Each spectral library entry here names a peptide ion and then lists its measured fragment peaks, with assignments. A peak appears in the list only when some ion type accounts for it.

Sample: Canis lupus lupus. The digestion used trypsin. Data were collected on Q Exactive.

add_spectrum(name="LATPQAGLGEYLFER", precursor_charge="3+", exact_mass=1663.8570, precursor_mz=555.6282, mz=[120.080,129.065,136.075,143.118,157.133,159.076,171.112,173.091,175.118,185.128,187.070,226.118,242.149,286.175,287.133,297.155,304.160,309.154,327.164,350.134,354.175,434.201,451.229,467.262,511.286,564.311,582.319,621.334,632.823,639.347,727.374,734.410,791.438,809.450,856.418,895.424,913.438,938.495,1026.526,1083.542,1154.581], y=[57,9,92,27,17,7,18,9,47,36,14,38,7,11,8,22,14,7,8,8,11,9,100,10,10,80,9,25,6,23,88,9,7,8,21,9,94,10,9,19,13], annotation=["Imm-F","int AG","Imm-Y","int GL-CO","a2","int GE-CO","int GL","int AT","y1","b2","int GE","y3^2","int AGL","b3","y2-NH3","int PQA","y2","int TPQ-H2O","int TPQ","int GEY","int PQAG","y3-NH3","y3","int PQAGL","b5","y4","b6","b7-H2O","y11-H2O^2","b7","y5","b8-H2O","b9-H2O","b9","y6","y7-H2O","y7","b10","y8","y9","y10"])
How sure: firm

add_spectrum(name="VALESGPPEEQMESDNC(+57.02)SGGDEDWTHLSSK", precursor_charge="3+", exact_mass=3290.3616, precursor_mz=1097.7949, mz=[234.144,243.133,284.195,321.174,413.235,434.260,571.317,581.255,672.368,709.809,846.845,858.438,973.469,1102.506,1274.546,1319.514,1331.582,1359.043,1359.520,1368.044,1387.538,1396.550,1418.610,1431.537,1440.061,1496.076,1561.640,1578.642,1692.673,1807.730,1877.697,1894.755], y=[8,20,23,17,14,12,20,12,13,12,8,23,19,19,8,23,26,12,14,100,14,45,19,8,29,20,11,14,36,10,11,23], annotation=["y2","int LE","b3","y3","b4","y4","y5","int PPEEQ","y6","y13^2","y15^2","y7","y8","y9","y11","y23^2","y12","y24-H2O^2","y24-NH3^2","y24^2","y25-H2O^2","y25^2","y13","y26-NH3^2","y26^2","y27-NH3^2","y14-NH3","y14","y15","y16","y17-NH3","y17"])
How sure: firm

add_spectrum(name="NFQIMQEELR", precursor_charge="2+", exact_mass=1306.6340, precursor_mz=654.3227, mz=[101.071,102.055,104.053,120.080,175.118,234.123,262.117,288.201,373.148,390.175,503.257,514.760,546.288,674.346,805.384,918.468,1029.508,1046.525], y=[60,18,15,78,27,61,22,18,9,48,7,11,14,27,100,77,17,63], annotation=["Imm-Q","Imm-E","Imm-M","Imm-F","y1","a2","b2","y2","b3-NH3","b3","b4","y8-H2O^2","y4","y5","y6","y7","y8-NH3","y8"])
How sure: firm

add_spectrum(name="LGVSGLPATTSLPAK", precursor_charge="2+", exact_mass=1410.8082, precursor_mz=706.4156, mz=[129.101,143.117,147.112,171.112,218.149,226.117,244.128,252.133,258.143,270.143,270.179,301.149,315.200,329.216,339.201,357.212,369.211,386.238,396.220,414.232,443.254,458.221,499.321,509.303,515.316,527.315,571.307,616.361,717.413,788.443,867.490,885.500,998.581,1055.605,1142.634], y=[6,6,7,11,3,8,7,3,7,2,5,3,23,4,3,15,4,12,3,13,10,4,15,4,3,5,9,3,5,4,3,100,5,12,22], annotation=["y1-H2O","a2","y1","b2","y2","int GVS-H2O","int GVS","int PAT-H2O","int SGL","int PAT","b3","int GVSG","y3","a4","b4-H2O","b4","int SLPA","a5","b5-H2O","b5","y9^2","int PATTS","a6","b6-H2O","y5","b6","int PATTSL","y6","y7","y8","y9-H2O","y9","y10","y11","y12"])
How sure: good

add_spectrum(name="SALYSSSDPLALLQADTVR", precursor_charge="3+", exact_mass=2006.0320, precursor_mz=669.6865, mz=[157.059,157.133,159.076,173.127,175.070,175.118,183.148,185.127,199.179,201.122,211.143,227.174,233.091,242.148,249.158,251.101,272.159,274.185,277.154,282.179,300.117,315.128,336.176,364.184,375.233,377.128,395.262,397.205,407.227,416.173,435.221,490.262,508.347,544.276,561.297,598.852,671.347,672.329,689.355,785.416,793.334,802.438,811.341,890.381,908.400,915.522,986.559,1021.485,1074.506,1092.515,1099.644,1196.692,1205.598,1311.724], y=[3,7,23,7,6,17,7,5,9,9,7,4,3,6,8,4,35,6,3,12,3,3,8,2,24,5,6,3,5,2,8,24,3,3,60,13,10,14,100,3,7,73,18,2,7,46,41,8,6,14,7,26,5,3], annotation=["int SS-H2O","int AL-CO","b2","int TV-CO","int SS","y1","int PL-CO","int AL","int LL-CO","int TV","int PL","int LL","int YS-H2O","int LQ","int LY-CO","int YS","b3","y2","int LY","int PLA","int SDP","int QAD","y6-H2O^2","int LYS","y3","int SSSD","int PLAL","int DPLA","a4","int QADT","b4","y4","int PLALL","y5-NH3","y5","y11^2","y6-H2O","y6-NH3","y6","y7-NH3","b8-H2O","y7","b8","b9-H2O","b9","y8","y9","b10","b11-H2O","b11","y10","y11","b12","y12"])
How sure: firm